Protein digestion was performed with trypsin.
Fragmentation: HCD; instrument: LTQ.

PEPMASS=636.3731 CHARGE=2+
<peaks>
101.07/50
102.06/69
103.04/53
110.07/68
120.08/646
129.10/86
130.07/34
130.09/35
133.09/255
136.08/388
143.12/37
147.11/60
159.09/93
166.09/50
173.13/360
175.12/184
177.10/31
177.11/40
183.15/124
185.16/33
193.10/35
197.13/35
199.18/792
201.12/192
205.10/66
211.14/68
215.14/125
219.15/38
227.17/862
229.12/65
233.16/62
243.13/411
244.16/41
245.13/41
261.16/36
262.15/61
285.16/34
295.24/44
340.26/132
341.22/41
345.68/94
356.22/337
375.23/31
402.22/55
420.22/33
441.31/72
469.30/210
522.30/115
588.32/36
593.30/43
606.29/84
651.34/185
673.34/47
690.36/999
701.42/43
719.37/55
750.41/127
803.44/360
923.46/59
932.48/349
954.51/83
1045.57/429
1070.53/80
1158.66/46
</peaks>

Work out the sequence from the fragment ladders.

The precursor's neutral mass is 1270.732 Da, given m/z 636.3731 and charge 2+.

y series, reading in from the C-terminus, initial value water plus a proton (19.018):
y1 175.12: +156.10 = R
y? 593.30: +418.18 = unidentified residues
y? 690.36: +97.06 = P
y? 803.44: +113.08 = L/I
y? 932.48: +129.04 = E
y? 1045.57: +113.09 = L/I
y? 1158.66: +113.09 = L/I
Gap between the last y ion and the whole peptide (MH+): 113.08 = L/I

b ions, from the N-terminus, starting at a proton (1.007):
b2 227.17: +226.16 = a gap consistent with L/I + L/I
b3 340.26: +113.09 = L/I
b4 469.30: +129.04 = E

Together the steps give LLLELP{418.18}R, with each open stretch written as its mass. Read L as L or I.

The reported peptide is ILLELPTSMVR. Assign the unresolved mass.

The gap of 418.18 is TSMV, calculated 418.189.
Total: 1270.732 Da calculated, 1270.732 Da from the precursor.

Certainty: 0.99
Peak identities: [(175.12, "y1"), (593.30, "y5"), (690.36, "y6"), (345.68, "y6^2"), (803.44, "y7"), (402.22, "y7^2"), (932.48, "y8"), (1045.57, "y9"), (1158.66, "y10"), (227.17, "b2"), (340.26, "b3"), (469.30, "b4"), (673.34, "y6-17"), (199.18, "a2"), (441.31, "a4"), (183.15, "int(LP-28)"), (211.14, "int(LP)"), (215.14, "int(LE-28)"), (243.13, "int(LE)"), (356.22, "int(LLE)"), (102.06, "immonium E")]